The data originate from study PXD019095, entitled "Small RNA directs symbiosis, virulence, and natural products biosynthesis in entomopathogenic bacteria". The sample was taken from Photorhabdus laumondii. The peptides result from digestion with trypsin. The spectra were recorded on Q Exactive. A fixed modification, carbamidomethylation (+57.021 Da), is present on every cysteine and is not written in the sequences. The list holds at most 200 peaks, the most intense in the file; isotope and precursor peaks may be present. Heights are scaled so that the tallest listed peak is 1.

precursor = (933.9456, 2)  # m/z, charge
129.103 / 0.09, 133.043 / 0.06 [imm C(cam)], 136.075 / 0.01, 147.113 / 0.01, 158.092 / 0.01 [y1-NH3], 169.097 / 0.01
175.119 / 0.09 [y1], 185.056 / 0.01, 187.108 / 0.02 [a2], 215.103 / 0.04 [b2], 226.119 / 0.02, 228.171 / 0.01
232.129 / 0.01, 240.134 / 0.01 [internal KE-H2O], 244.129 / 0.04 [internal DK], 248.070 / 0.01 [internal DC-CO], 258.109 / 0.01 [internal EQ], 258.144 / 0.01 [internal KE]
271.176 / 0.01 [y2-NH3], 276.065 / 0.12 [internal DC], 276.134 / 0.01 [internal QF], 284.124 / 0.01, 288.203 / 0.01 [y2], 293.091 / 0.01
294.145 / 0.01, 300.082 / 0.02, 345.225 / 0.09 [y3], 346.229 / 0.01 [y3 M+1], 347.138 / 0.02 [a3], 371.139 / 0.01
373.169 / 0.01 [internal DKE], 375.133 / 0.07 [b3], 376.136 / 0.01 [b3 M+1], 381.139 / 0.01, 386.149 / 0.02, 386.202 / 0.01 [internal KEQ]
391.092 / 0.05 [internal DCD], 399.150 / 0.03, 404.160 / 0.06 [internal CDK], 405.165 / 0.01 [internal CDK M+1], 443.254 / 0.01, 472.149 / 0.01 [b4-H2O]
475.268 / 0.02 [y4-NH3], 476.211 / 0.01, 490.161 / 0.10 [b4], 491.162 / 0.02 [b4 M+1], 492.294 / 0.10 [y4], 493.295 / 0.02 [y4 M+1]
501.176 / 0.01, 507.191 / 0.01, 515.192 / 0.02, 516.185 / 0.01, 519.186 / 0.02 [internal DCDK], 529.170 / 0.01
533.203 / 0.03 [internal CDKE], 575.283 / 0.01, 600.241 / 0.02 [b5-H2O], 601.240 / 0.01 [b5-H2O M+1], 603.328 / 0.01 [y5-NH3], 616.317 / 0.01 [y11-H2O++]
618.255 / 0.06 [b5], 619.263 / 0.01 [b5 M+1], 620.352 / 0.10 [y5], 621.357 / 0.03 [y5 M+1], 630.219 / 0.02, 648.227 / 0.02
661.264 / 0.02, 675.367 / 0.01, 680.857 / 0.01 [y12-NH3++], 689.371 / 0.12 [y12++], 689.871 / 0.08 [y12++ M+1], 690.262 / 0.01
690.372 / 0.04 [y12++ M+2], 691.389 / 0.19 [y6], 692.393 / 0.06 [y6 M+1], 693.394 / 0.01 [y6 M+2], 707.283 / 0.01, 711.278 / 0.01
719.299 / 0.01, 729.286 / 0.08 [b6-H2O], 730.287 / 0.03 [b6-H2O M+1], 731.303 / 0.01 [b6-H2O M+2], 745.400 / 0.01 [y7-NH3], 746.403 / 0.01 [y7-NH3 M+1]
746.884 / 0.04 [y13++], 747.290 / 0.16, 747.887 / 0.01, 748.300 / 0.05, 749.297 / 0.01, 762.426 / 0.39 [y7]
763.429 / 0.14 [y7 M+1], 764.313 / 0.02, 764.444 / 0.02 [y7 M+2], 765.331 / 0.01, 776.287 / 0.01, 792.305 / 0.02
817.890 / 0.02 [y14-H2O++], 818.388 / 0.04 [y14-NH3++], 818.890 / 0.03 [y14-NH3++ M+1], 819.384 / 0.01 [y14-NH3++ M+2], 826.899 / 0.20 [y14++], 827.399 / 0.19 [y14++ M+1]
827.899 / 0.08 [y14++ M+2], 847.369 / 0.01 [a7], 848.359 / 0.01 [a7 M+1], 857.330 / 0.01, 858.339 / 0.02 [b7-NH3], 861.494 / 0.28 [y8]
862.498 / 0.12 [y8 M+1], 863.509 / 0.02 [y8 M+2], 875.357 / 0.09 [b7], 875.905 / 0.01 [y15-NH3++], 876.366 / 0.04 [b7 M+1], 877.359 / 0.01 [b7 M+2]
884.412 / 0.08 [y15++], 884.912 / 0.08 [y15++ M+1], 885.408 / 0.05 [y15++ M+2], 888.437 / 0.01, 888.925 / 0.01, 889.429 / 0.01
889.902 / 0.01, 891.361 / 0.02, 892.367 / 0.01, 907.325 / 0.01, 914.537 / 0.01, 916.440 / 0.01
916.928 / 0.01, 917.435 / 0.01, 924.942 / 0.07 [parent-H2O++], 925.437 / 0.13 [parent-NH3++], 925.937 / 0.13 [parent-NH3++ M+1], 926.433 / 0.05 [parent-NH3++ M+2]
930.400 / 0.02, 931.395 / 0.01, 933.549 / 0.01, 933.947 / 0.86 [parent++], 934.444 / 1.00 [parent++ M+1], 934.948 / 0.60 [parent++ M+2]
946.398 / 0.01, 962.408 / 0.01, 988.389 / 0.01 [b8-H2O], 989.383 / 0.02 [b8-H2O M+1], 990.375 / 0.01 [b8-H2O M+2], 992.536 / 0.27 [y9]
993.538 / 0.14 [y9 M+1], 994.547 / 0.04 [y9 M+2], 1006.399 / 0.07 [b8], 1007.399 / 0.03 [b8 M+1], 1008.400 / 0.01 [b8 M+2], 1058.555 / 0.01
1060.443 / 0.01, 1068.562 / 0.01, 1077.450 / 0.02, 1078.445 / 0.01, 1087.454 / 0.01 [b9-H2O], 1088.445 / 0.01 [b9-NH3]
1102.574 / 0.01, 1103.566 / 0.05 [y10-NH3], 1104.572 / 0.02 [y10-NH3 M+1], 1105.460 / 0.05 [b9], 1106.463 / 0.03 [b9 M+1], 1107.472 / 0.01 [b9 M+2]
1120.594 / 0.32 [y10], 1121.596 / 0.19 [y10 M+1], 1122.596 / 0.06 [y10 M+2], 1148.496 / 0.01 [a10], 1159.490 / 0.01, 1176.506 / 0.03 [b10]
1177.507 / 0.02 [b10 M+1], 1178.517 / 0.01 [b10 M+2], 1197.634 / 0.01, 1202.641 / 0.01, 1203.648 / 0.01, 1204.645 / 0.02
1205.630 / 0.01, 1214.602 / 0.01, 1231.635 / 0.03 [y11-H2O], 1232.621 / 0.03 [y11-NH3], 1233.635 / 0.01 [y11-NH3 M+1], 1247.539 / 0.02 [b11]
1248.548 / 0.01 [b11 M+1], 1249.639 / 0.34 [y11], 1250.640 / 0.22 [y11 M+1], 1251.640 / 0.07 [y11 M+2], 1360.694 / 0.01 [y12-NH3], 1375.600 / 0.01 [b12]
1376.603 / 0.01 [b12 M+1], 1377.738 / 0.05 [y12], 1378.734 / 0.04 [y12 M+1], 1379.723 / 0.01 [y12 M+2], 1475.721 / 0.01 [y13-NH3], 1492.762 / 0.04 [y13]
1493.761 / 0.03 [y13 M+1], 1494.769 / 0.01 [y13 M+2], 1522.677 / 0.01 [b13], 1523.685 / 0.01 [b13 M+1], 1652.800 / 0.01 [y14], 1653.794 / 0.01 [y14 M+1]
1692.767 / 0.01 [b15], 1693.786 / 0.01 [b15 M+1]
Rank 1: VDCDKEQMVAAQFGLR
Confidence: 0.99
Modifications: only the fixed ones
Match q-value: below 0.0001